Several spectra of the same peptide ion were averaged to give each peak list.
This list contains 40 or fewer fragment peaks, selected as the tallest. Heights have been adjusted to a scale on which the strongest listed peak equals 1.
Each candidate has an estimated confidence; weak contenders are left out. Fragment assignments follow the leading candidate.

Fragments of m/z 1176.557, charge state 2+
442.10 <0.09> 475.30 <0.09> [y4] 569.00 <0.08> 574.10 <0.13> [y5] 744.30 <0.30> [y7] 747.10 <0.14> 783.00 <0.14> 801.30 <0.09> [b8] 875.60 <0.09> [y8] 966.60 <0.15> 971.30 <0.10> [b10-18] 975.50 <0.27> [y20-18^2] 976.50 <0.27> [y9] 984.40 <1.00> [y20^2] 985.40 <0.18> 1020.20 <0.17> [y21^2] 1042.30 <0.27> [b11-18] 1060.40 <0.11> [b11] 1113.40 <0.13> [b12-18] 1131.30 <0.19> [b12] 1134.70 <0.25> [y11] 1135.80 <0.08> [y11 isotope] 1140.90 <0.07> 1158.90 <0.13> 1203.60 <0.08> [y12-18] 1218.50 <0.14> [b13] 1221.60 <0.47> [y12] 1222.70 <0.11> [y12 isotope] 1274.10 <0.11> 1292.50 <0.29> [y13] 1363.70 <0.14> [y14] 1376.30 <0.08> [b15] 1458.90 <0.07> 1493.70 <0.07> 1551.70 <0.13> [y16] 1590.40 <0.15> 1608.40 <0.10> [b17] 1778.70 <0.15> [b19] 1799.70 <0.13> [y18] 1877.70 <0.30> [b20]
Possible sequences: {"Q(-17.03)TTAPATM(+15.99)STAASGTTMGLVEQAK": 0.99}
Modifications: cyclisation to pyroglutamate on Q1 and oxidation on M8; Chemical formula: C96H162N26O38S2; Theoretical neutral mass: 2351.0985 Da; Intensity explained: 80%; Bond coverage: 13 of 23; From protein: Calcium/calmodulin-dependent protein kinase type II subunit beta (Camk2b, P08413); Location: 319-342; Taxon: Rattus norvegicus

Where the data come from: Organism(s): Rattus norvegicus. For these spectra the fragmentation method was CID. Fragments were measured at unit resolution, so match them within 0.5 m/z.